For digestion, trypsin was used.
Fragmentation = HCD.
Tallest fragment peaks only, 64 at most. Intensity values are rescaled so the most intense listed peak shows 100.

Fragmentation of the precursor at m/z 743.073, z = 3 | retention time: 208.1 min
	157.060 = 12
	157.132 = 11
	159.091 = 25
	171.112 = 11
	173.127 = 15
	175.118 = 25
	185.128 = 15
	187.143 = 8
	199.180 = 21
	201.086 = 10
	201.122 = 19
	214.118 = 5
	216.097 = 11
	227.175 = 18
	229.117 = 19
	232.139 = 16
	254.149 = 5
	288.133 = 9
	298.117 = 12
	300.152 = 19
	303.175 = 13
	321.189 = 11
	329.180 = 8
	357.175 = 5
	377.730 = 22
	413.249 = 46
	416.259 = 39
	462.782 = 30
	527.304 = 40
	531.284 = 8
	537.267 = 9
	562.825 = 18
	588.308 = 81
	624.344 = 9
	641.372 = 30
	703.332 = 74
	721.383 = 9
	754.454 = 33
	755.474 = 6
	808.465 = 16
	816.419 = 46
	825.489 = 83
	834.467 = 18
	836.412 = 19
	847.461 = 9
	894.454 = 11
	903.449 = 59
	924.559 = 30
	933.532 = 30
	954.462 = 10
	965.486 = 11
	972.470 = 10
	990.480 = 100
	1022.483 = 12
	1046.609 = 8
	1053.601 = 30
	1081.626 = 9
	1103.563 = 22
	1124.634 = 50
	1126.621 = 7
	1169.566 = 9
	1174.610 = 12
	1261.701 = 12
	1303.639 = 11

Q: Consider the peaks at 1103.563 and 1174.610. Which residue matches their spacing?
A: The gap comes to 71.047. The residue that fits is alanine (A), residue mass 71.037.

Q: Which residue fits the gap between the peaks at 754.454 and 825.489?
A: For a gap of 71.035, the match is alanine (A), with residue mass 71.037.

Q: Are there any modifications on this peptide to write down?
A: Yes, record carbamylation on the N-terminus.

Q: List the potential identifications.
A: (carb)-RAIEKLAVEALSSLDGDLAGR, 0.99

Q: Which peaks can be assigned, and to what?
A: 990.480 is y10 | 825.489 is b7 | 588.308 is y6 | 703.332 is y7 | 903.449 is y9 | 1124.634 is b10 | 816.419 is y8 | 413.249 is b7(2+) | 527.304 is b9(2+) | 416.259 is y4 | 754.454 is b6 | 462.782 is b8(2+) | 1053.601 is b9 | 641.372 is b5 | 924.559 is b8 | 175.118 is y1 | 377.730 is b6(2+) | 1103.563 is y11 | 300.152 is internal AVE | 201.122 is internal LS | 229.117 is internal VE | 562.825 is b10(2+) | 232.139 is y2 | 808.465 is b7-17 | 173.127 is internal LS-28 | 185.128 is internal AI | 303.175 is y3 | 1174.610 is y12 | 321.189 is b5(2+) | 157.132 is internal AI-28 | 1303.639 is y13 | 171.112 is internal AV | 972.470 is y10-18 | 201.086 is internal EA | 624.344 is b5-17 | 531.284 is y5 | 357.175 is internal GDLA

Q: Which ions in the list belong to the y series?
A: y1, y2, y3, y4, y5, y6, y7, y8, y9, y10, y11, y12 and y13.

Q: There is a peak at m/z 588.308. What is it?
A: The ion y6 gives the peak at m/z 588.308; it corresponds to the last 6 residues (GDLAGR), charge 1+.

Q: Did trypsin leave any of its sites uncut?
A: Missed cleavages: 2; C-terminal to R1 and K5.

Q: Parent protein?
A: Creatine kinase B-type (CKB, P12277), residues 152 to 172.